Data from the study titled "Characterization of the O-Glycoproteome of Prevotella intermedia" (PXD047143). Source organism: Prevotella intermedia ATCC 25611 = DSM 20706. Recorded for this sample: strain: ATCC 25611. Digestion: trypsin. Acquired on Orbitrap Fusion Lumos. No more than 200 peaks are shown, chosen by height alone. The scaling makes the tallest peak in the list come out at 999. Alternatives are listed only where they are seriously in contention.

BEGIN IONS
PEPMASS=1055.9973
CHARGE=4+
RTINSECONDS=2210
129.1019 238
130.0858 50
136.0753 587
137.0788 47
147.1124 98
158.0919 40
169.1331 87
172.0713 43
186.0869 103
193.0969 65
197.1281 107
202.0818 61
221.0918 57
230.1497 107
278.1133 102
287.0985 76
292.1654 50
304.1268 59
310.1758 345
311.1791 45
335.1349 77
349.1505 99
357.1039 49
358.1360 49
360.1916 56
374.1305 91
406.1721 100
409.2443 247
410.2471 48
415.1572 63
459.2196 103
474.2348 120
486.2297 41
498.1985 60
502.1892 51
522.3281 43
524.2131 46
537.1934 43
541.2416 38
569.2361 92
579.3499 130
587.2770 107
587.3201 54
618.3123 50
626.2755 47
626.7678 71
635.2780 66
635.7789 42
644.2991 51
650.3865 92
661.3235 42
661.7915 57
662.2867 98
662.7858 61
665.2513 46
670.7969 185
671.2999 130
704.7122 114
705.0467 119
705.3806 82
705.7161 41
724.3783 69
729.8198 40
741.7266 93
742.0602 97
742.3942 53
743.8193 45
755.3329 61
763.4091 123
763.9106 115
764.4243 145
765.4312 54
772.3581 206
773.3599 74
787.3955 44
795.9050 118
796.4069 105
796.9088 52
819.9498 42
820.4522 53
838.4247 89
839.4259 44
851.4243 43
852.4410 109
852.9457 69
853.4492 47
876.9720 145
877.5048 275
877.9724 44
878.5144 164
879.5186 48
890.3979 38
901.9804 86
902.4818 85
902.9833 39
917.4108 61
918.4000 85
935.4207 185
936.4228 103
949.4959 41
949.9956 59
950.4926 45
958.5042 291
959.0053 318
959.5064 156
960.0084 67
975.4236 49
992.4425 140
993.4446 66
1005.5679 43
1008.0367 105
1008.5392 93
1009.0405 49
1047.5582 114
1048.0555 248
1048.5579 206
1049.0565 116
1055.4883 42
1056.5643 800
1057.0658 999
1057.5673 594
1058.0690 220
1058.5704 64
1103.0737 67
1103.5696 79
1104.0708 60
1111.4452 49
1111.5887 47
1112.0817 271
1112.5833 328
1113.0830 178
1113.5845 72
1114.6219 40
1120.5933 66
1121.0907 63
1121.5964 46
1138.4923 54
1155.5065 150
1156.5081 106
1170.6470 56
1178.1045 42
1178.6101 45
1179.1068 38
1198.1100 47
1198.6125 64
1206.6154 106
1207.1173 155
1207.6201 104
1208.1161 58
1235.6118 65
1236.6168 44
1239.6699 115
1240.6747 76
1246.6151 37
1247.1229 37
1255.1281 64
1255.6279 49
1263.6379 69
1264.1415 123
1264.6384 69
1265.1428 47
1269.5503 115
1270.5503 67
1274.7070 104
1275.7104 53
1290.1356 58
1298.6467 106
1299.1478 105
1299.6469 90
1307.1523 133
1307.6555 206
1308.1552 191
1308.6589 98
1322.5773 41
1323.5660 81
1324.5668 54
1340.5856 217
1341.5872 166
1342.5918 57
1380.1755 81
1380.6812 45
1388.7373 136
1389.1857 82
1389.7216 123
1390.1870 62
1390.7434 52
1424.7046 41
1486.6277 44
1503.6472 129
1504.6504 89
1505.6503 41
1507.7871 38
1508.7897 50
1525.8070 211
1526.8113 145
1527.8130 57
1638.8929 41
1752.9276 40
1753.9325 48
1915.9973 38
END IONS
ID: unassigned
Neutral mass: 4219.960 Da